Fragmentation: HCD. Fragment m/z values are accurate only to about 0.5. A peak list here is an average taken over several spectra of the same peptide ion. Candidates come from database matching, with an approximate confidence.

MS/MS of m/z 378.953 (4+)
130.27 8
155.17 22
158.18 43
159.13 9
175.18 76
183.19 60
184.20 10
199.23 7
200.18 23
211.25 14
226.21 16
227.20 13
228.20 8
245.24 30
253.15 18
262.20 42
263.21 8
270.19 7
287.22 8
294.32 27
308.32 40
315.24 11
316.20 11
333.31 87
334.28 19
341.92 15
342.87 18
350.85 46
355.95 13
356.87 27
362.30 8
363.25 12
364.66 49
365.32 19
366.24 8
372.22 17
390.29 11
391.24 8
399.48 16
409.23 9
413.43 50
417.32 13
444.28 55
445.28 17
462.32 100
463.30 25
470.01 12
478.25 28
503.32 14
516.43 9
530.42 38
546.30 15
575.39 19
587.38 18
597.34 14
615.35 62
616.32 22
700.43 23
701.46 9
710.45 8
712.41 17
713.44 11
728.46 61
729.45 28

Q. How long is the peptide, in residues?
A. A total of 13 residues.

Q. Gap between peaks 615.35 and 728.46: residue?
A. The difference is 113.11, which corresponds to leucine or isoleucine (L/I), residue mass 113.08.

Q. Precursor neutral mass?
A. Taking the proton mass 1.00728 off the m/z and then multiplying by 4 gives 1511.783 Da.

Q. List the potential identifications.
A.
  PQHDHLPLIEASR	99%

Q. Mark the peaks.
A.
- 175.18: y(1)+
- 262.20: y(2)+
- 333.31: y(3)+
- 462.32: y(4)+
- 575.39: y(5)+
- 226.21: b(2)+
- 363.25: b(3)+
- 478.25: b(4)+
- 615.35: b(5)+
- 308.32: b(5)++
- 728.46: b(6)+
- 364.66: b(6)++
- 413.43: b(7)++
- 470.01: b(8)++
- 315.24: y(3)-H2O+
- 597.34: b(5)-H2O+
- 710.45: b(6)-H2O+
- 587.38: a(5)+
- 463.30: y(4)+ isotope
- 616.32: b(5)+ isotope
- 729.45: b(6)+ isotope

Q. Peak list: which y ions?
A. y1, y2, y3, y4 and y5.

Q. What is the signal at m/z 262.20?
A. m/z 262.20 is due to y(2)+, that is, the last 2 residues (SR), charge 1+.

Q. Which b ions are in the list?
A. b2, b3, b4, b5, b6, b7 and b8.

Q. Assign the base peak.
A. Assignment for m/z 462.32: y(4)+, i.e. the last 4 residues (EASR), charge 1+.